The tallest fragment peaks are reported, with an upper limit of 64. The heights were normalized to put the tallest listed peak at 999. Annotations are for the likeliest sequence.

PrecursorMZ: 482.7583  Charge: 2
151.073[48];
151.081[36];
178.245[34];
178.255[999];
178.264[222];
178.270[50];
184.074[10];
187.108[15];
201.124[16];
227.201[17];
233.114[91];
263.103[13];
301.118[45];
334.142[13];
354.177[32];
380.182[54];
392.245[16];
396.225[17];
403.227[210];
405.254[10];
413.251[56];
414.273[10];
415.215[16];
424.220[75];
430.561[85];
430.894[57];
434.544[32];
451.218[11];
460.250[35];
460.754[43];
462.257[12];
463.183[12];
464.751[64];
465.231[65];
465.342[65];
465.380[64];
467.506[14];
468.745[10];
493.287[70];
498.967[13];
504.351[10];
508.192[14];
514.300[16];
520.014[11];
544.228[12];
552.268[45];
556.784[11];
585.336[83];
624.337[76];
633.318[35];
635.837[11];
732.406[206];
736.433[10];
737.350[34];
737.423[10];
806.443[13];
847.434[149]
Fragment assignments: y2 +DV = 233.114; y3 +F = 380.182; y4 +A = 451.218; y5 +T = 552.268; y7 +GQ = 737.350; b4 = 413.251; b5 +T = 514.300; b6 +A = 585.336; b7 +F = 732.406; b8 +D = 847.434; b8²⁺ = 424.220; b4-NH3 = 396.225; b8-H2O²⁺ = 415.215; internal AFD = 334.142
Proposed sequence: KVGQTAFDV
P(correct): 99%
Formula: C43H69N11O14
Precursor error: -0.5 ppm
Matched intensity: 25%
Backbone bonds with an ion: 6 of 8
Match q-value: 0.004
Protein: Protein phosphatase 1 regulatory subunit 12A (PPP1R12A, O14974)
Species: Homo sapiens

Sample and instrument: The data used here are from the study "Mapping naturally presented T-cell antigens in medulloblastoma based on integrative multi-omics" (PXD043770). Origin (species): Homo sapiens. Sample details: material: brain tumor tissue; clinical group: medulloblastoma; extract: HLA class I immunoprecipitation (W6/32). The spectra come from peptides that were not subjected to protease digestion. MS instrument: Orbitrap Fusion Lumos | fragmentation: CID.